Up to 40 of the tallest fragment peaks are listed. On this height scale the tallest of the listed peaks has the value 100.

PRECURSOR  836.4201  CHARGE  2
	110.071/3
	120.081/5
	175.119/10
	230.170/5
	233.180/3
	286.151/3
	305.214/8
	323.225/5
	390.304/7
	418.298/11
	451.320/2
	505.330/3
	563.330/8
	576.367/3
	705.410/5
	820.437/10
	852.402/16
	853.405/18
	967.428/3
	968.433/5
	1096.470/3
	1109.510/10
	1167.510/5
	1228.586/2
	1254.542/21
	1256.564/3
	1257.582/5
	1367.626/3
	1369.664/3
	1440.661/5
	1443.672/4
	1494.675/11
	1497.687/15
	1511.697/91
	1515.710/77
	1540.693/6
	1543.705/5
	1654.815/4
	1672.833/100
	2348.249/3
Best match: (tmtpro)-ISAEDC(cam)EFIQR (99%)
PTMs: a TMTpro tag on the N-terminus and carbamidomethylation on C6
Chemical formula: C65[13C]7H115N17[15N]2O24S
Monoisotopic mass: 1670.8259 Da
Error: -0.1 ppm
Matched intensity: 26%
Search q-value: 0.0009
From protein: V-type proton ATPase subunit H (Atp6v1h, A0A8I5ZWI2)
Location: 42-52
Species: Rattus norvegicus
Precursor neutral mass: 1670.826 Da
Residues whose order the peaks leave open: C6-E7, F8-I9
Peak labels: y10 (1254.54); y6 (852.40); b1 (418.30); b5 (820.44); y1 (175.12); b7 (1109.51); y4 (563.33); intact tag (305.21); a1 (390.30); immonium F (120.08); y9 (1167.51); b4 (705.41); y2-NH3 (286.15); b2 (505.33); b9 (1369.66); y7 (967.43); b3 (576.37); y8 (1096.47)

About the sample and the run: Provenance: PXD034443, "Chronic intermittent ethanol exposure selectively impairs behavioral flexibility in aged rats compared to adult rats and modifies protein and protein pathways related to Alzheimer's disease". Biological source: Rattus norvegicus. Conditions of this sample: material: hippocampus; time: aged (70 weeks old at start); tmt mix: ethanol gavage and water gavage rats; fraction: 15. Proteins were cut into peptides with trypsin. Acquisition instrument: Q Exactive HF.